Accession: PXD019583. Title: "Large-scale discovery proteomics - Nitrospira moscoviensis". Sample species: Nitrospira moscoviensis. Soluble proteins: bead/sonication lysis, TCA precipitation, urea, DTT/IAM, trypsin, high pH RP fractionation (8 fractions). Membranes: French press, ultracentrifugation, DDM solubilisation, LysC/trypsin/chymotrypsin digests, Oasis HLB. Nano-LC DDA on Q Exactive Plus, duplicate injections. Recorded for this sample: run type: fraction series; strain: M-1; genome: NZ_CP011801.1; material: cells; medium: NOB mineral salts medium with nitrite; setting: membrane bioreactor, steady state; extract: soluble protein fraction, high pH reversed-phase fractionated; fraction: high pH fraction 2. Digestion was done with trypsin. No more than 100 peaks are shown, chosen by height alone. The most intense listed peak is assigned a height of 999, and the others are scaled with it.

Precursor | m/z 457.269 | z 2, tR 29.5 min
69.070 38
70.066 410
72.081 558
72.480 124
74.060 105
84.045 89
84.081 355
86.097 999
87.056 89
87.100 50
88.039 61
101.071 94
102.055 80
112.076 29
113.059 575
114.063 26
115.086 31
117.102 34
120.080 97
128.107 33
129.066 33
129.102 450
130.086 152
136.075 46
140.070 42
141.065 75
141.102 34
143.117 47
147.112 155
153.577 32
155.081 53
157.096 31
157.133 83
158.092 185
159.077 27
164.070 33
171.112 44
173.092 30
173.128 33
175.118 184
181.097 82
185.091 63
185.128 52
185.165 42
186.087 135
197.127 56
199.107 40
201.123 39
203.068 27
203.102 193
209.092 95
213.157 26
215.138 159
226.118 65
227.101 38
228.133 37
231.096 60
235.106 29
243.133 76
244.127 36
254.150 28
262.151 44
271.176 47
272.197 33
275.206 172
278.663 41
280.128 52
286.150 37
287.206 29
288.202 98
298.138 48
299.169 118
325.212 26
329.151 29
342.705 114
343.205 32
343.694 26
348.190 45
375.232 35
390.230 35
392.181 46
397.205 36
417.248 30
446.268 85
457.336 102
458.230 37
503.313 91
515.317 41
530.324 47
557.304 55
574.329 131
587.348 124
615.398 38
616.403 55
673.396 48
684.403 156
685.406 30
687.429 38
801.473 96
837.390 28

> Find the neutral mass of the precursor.
912.523 Da = 2 × (m/z − 1.00728).

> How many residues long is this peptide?
Residue count: 8.

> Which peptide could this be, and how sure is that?
EPADIIKK
Assignment confidence: 0.85

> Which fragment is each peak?
86.097 [L/I immonium], 129.102 [y1-H2O], 70.066 [P immonium], 84.081 [K-NH3 immonium], 275.206 [y2], 147.112 [y1], 130.086 [y1-NH3], 209.092 [b2-H2O], 84.045 [E-H2O immonium], 102.055 [a1], 88.039 [D immonium], 616.403 [y5], 280.128 [b3-H2O], 87.100 [L/I immonium isotope], 298.138 [b3], 199.107 [a2], 227.101 [b2], 687.429 [y6], 397.205 [int(PADI)]

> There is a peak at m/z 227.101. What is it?
mz=227.101; ion=b2; description=the first 2 residues (EP), charge 1+

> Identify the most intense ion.
m/z 86.097 represents L/I immonium, namely the immonium ion of leucine or isoleucine.

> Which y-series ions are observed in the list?
y1, y2, y5 and y6.